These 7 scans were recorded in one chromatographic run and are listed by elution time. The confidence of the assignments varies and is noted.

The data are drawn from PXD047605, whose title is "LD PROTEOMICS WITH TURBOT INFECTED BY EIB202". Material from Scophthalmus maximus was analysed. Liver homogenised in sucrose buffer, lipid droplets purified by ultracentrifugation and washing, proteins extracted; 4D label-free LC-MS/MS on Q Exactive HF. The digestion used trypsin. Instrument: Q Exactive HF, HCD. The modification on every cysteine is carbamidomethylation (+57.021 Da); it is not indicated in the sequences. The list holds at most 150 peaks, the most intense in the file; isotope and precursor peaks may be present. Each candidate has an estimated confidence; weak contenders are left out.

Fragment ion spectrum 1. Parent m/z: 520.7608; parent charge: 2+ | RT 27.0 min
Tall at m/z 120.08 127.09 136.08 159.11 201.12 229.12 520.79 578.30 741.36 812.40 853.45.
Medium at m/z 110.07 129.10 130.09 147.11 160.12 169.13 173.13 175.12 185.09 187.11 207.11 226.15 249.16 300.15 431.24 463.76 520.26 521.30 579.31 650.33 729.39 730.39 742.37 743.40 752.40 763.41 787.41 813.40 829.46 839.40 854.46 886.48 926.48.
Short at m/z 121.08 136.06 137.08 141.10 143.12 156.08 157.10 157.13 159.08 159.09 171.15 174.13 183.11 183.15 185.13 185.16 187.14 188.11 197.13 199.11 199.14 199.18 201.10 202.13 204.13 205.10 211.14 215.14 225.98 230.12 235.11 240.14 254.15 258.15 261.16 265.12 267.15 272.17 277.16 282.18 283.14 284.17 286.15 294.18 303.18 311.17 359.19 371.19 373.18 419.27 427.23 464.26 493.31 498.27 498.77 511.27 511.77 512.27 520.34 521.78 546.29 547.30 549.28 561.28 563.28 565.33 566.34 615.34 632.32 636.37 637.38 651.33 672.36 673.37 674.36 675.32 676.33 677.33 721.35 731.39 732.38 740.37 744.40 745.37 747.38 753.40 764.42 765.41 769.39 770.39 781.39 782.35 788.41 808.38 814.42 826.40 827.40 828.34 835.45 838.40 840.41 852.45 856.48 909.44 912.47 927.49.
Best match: DLAYFQQR
Reliability: very likely
PTMs: none
Molecular formula: C47H69N13O14
Monoisotopic mass: 1039.5087 Da
Mass error: -1.6 ppm
Cleavages seen: 6 of 7
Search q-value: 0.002
Precursor neutral mass: 1039.507 Da
Assignments:
* 175.12 = y1
* 303.18 = y2
* 431.24 = y3
* 578.30 = y4
* 741.36 = y5
* 371.19 = y5^2
* 812.40 = y6
* 229.12 = b2
* 300.15 = b3
* 286.15 = y2-NH3
* 561.28 = y4-NH3
* 201.12 = a2
* 120.08 = immonium F
* 136.08 = immonium Y
* 121.08 = immonium F iso1
* 137.08 = immonium Y iso1
* 202.13 = a2 iso1
* 230.12 = b2 iso1
* 579.31 = y4 iso1
* 742.37 = y5 iso1
* 813.40 = y6 iso1

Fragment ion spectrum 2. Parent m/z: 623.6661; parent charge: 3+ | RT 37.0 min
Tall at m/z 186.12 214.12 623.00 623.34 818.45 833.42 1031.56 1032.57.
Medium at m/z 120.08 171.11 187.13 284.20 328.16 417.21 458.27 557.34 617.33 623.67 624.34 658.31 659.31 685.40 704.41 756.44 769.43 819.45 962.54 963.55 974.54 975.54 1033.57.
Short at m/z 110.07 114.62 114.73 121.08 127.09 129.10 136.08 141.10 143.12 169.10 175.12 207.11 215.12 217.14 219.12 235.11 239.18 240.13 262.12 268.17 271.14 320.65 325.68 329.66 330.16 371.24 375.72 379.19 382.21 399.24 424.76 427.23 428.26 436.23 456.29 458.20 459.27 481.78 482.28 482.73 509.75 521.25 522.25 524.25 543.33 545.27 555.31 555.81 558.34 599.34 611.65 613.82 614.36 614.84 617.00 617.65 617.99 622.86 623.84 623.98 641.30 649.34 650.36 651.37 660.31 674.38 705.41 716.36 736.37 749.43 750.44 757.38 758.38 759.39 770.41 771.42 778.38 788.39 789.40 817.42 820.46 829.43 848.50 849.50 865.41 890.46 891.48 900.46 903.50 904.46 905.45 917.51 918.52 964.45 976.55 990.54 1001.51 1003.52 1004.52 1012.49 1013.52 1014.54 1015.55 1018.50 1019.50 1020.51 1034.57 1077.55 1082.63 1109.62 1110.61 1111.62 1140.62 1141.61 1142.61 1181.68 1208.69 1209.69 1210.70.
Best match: unknown
Precursor neutral mass: 1867.976 Da
Seems to contain ions of: NVGGVNFVSPVR [z=2] - y1 175.12, b2 214.12, b3 271.14, b4 328.16, y3 371.24, b5 427.23, y4 458.27, y5 557.34, y6 704.41, y7 818.45, y9 974.54, y10 1031.56

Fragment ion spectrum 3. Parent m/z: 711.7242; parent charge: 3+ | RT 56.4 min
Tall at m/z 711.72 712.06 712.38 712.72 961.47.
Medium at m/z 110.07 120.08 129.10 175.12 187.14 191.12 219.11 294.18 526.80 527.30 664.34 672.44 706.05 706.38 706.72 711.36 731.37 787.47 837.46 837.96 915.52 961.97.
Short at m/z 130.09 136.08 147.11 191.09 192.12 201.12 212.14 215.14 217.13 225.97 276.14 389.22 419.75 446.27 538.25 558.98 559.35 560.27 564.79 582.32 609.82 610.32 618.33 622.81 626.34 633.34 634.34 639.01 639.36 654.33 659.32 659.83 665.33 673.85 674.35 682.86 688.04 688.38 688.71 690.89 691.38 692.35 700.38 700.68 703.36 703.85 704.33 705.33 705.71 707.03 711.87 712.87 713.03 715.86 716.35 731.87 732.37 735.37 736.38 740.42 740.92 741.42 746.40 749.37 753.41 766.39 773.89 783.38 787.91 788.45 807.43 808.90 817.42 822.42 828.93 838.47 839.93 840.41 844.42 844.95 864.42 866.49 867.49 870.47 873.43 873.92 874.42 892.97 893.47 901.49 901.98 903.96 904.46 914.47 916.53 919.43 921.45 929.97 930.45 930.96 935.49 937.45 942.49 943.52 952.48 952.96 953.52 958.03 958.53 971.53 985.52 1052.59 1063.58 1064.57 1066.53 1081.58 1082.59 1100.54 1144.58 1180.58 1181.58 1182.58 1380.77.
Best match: no peptide assigned
Precursor neutral mass: 2132.151 Da
Seems to contain ions of: M(+15.99)KLEADLHNMQGLVEDFK [z=3] - y1 147.11, b2 276.14, y2 294.18, b3 389.22, y4 538.25, b6 704.33, b7 817.42, y9 1066.53

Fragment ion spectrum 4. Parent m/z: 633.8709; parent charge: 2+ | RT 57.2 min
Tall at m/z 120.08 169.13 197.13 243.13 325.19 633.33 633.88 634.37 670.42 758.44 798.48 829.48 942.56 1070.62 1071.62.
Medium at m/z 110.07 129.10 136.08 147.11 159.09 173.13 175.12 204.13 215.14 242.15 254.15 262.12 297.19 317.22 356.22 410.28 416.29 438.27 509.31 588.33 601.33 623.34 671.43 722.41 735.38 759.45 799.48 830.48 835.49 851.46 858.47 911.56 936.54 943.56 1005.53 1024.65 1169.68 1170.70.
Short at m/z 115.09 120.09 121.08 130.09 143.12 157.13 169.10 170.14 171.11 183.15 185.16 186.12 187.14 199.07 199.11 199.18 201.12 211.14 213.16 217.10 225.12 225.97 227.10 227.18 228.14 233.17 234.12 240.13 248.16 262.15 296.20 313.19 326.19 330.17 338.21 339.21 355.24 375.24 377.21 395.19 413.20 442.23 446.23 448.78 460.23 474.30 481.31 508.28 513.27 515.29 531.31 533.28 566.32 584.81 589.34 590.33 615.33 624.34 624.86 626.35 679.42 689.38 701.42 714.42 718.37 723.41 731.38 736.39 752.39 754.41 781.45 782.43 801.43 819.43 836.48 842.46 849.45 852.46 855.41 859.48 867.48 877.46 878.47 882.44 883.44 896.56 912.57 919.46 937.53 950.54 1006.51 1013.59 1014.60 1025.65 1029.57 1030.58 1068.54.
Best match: no peptide assigned
Precursor neutral mass: 1265.727 Da
Seems to contain ions of: ELLLQPVVISR [z=2] - y1 175.12, b2 243.13, y2 262.15, b3 356.22, y3 375.24, y4 474.30, y6 670.42, y7 798.48, y8 911.56, y9 1024.65

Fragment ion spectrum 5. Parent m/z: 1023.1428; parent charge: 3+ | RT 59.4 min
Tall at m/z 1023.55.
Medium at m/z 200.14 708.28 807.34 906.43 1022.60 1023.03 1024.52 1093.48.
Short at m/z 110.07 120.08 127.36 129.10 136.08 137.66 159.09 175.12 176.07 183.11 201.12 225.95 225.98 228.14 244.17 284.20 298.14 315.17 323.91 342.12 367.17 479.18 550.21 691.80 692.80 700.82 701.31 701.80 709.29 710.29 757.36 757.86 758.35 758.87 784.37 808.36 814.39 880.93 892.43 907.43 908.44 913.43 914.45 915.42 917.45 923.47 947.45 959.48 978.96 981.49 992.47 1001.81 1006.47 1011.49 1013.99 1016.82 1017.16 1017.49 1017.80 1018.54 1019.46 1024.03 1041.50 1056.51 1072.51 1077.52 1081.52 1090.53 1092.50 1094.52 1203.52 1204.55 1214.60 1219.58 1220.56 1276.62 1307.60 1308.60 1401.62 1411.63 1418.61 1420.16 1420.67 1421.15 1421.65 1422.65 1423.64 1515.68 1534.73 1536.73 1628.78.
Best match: no reliable match
Precursor neutral mass: 3066.407 Da

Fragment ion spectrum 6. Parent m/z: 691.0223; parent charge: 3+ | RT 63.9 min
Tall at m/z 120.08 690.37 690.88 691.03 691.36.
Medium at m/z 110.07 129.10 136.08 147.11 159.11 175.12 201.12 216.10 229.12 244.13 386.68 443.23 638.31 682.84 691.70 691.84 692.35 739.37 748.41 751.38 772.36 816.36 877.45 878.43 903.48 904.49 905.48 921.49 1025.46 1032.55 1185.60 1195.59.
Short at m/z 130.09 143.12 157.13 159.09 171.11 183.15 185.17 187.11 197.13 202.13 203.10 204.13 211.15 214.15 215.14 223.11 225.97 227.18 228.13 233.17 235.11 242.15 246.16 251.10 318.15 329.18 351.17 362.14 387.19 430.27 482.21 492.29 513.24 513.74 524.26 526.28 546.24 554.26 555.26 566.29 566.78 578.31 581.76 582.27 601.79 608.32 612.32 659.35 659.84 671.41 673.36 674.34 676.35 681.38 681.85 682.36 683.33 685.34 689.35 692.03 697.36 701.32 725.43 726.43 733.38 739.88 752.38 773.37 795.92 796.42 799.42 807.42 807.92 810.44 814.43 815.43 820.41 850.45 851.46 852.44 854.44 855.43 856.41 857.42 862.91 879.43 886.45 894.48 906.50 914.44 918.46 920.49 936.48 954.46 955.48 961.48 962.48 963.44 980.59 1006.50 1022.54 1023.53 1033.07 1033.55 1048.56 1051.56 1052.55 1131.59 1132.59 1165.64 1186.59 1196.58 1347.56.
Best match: no peptide assigned
Precursor neutral mass: 2070.045 Da

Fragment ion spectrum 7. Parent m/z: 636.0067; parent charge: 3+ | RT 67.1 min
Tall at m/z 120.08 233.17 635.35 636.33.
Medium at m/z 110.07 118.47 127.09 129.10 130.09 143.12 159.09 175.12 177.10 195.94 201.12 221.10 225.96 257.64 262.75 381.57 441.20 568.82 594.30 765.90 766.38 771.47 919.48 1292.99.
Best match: no confident match
Precursor neutral mass: 1904.998 Da